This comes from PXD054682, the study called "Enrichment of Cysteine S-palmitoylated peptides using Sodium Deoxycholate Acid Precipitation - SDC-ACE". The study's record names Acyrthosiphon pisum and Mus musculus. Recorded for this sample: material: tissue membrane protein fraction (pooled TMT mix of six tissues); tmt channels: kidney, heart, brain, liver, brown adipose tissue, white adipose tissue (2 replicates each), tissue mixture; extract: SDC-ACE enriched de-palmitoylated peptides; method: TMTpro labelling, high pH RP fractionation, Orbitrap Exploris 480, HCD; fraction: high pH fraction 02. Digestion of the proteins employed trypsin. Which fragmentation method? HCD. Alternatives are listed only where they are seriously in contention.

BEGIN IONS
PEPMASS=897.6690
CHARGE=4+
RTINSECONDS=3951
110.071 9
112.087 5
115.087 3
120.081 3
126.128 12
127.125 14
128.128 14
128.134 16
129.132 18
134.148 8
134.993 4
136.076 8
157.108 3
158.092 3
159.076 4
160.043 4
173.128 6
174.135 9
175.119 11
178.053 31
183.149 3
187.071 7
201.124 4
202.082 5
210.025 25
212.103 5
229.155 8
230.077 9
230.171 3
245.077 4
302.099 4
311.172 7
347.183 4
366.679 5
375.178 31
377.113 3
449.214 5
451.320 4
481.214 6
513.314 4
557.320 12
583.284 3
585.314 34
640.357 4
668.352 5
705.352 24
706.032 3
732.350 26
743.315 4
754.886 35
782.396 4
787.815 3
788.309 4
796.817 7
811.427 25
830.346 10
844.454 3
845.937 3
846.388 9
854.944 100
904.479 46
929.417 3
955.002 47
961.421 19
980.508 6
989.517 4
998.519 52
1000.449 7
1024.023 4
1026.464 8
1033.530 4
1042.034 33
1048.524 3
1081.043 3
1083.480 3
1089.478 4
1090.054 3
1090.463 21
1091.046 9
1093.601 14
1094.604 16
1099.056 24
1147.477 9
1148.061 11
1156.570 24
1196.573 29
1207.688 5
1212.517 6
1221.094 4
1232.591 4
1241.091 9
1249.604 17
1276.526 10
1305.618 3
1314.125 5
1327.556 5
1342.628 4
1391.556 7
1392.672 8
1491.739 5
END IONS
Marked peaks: [(112.087, "R-17 immonium"), (136.076, "Y immonium"), (157.108, "y(1)-18"), (158.092, "y(1)-17"), (159.076, "TG internal"), (173.128, "TV-28 internal"), (175.119, "y(1)"), (187.071, "EG internal"), (201.124, "TV internal"), (202.082, "NS internal"), (230.077, "ND internal"), (245.077, "DE internal"), (302.099, "DEG internal"), (347.183, "a(2)"), (366.679, "b(5)(2+)"), (375.178, "b(2)"), (377.113, "M[+15.9949]ND internal"), (481.214, "b(7)(2+)"), (557.320, "a(4)"), (583.284, "y(5)"), (585.314, "b(4)"), (668.352, "b(5)-64"), (705.352, "y(13)(2+)"), (732.350, "b(5)"), (743.315, "y(6)"), (754.886, "y(14)(2+)"), (782.396, "b(6)-64"), (787.815, "b(13)-18(2+)"), (788.309, "b(13)-17(2+)"), (796.817, "b(13)(2+)"), (811.427, "y(15)(2+)"), (830.346, "y(7)"), (845.937, "y(16)-18(2+)"), (846.388, "b(6)"), (854.944, "y(16)(2+)"), (904.479, "y(17)(2+)"), (929.417, "y(8)"), (955.002, "y(18)(2+)"), (961.421, "b(7)"), (989.517, "y(19)-18(2+)"), (998.519, "y(19)(2+)"), (1000.449, "y(9)"), (1026.464, "b(8)-64"), (1033.530, "y(20)-17(2+)"), (1042.034, "y(20)(2+)"), (1083.480, "b(9)-64"), (1090.054, "y(21)-18(2+)"), (1090.463, "b(8)"), (1099.056, "y(21)(2+)"), (1147.477, "b(9)"), (1148.061, "y(22)-17(2+)"), (1156.570, "y(22)(2+)"), (1196.573, "y(11)"), (1221.094, "y(23)(2+)"), (1241.091, "y(24)-17(2+)"), (1249.604, "y(24)(2+)"), (1276.526, "b(10)"), (1305.618, "y(25)-17(2+)"), (1314.125, "y(25)(2+)"), (1327.556, "b(11)-64"), (1391.556, "b(11)"), (1392.672, "y(13)-17"), (1491.739, "y(14)-17")]
Match: RW[+31.9898]PLM[+15.9949]NDEGEDNSSTVSIVGRPVAVSC[+57.0215]SYTGR, probable, 90%
Modified residues: dioxidation on W2, oxidation on M5 and carbamidomethylation on C27 | Share of listed intensity explained: 74% | Bond coverage: 24 of 31 | Protein match: DmX-like protein 2 (Dmxl2, Q8BPN8) | Protein positions: 1051-1082 | Residues whose order the peaks leave open: R1-W2, P3-L4, G20-R21, P22-V23, S28-G31